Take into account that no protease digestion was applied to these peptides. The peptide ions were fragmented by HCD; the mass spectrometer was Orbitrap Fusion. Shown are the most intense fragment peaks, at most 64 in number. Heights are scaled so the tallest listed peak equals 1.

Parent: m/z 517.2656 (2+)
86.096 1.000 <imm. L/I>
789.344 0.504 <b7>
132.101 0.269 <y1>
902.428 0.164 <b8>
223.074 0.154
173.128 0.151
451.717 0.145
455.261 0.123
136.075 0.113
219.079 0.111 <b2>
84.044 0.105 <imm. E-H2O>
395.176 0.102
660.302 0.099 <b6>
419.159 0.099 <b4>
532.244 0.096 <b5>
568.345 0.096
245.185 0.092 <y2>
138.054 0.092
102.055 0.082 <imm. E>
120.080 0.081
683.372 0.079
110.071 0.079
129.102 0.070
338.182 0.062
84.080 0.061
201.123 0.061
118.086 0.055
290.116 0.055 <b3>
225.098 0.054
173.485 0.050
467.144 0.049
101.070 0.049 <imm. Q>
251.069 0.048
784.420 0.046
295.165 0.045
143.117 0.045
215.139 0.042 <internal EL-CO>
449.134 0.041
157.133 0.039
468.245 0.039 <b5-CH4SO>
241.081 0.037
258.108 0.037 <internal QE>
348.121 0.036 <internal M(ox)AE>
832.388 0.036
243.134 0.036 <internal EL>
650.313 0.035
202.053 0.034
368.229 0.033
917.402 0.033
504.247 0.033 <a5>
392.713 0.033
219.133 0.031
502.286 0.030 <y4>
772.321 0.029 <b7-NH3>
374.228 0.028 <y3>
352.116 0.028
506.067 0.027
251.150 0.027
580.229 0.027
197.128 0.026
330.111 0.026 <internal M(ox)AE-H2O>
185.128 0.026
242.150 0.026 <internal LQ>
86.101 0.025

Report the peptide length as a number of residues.
9 residues long.

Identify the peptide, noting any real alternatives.
AM(ox)AELQELL
Estimated confidence: secure
Alternatives: none close

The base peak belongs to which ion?
That peak, m/z 86.096, is imm. L/I: the immonium ion of leucine or isoleucine.